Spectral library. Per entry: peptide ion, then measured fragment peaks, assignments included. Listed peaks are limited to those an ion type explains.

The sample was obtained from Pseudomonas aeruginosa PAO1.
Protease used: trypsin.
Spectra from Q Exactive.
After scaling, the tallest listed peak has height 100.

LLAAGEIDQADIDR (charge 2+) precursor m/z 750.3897
mz=175.119 int=35 (y1) | mz=187.071 int=13 (int. GE) | mz=199.181 int=100 (a2) | mz=227.175 int=85 (b2) | mz=256.163 int=9 (int. LAA) |
mz=298.212 int=56 (b3) | mz=329.145 int=12 (int. AAGE) | mz=403.228 int=29 (y3) | mz=589.298 int=12 (y5) | mz=717.349 int=44 (y6) |
mz=832.381 int=88 (y7) | mz=945.471 int=67 (y8) | mz=1131.534 int=83 (y10) | mz=1202.554 int=46 (y11) | mz=1273.596 int=68 (y12)
Estimated probability: 99%

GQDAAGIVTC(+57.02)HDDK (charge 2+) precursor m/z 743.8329
mz=169.061 int=38 (b2-NH3) | mz=186.088 int=65 (b2) | mz=187.072 int=13 (int. DA) | mz=262.140 int=15 (y2) | mz=284.087 int=49 (b3-NH3) |
mz=301.114 int=67 (b3) | mz=315.130 int=19 (int. QDA) | mz=355.125 int=15 (b4-NH3) | mz=372.152 int=40 (b4) | mz=377.167 int=20 (y3) |
mz=514.226 int=39 (y4) | mz=674.254 int=47 (y5) | mz=775.307 int=77 (y6) | mz=874.375 int=100 (y7) | mz=987.458 int=18 (y8) |
mz=1044.483 int=94 (y9) | mz=1115.509 int=55 (y10) | mz=1186.558 int=14 (y11) | mz=1301.583 int=38 (y12)
Estimated probability: 99%

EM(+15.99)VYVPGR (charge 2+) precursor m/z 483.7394
mz=175.119 int=35 (y1) | mz=213.087 int=13 (b2-CH4SO) | mz=232.139 int=6 (y2) | mz=259.074 int=80 (b2-H2O) | mz=277.086 int=12 (b2) |
mz=312.165 int=34 (y3-NH3) | mz=329.193 int=100 (y3) | mz=358.144 int=41 (b3-H2O) | mz=428.260 int=43 (y4) | mz=591.325 int=78 (y5) |
mz=690.396 int=54 (y6)
Estimated probability: 99%

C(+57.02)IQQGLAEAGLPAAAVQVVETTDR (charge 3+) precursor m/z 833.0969
mz=169.097 int=24 (int. PA) | mz=171.112 int=4 (int. GL) | mz=175.118 int=31 (y1) | mz=201.087 int=8 (int. AE) | mz=228.133 int=6 (int. VQ) |
mz=240.134 int=46 (int. PAA) | mz=246.126 int=20 (a2) | mz=257.124 int=5 (int. QQ) | mz=274.122 int=6 (b2) | mz=311.170 int=44 (int. PAAA) |
mz=391.193 int=6 (y3) | mz=402.182 int=9 (b3) | mz=410.240 int=9 (int. PAAAV) | mz=492.242 int=24 (y4) | mz=621.284 int=20 (y5) |
mz=678.858 int=18 (y13^2) | mz=700.344 int=22 (b6) | mz=720.352 int=56 (y6) | mz=771.378 int=6 (b7) | mz=819.420 int=43 (y7) |
mz=900.422 int=16 (b8) | mz=947.478 int=56 (y8) | mz=1028.480 int=34 (b10) | mz=1046.545 int=45 (y9) | mz=1117.581 int=35 (y10) |
mz=1188.629 int=24 (y11) | mz=1259.652 int=10 (y12) | mz=1356.712 int=100 (y13)
Estimated probability: 99%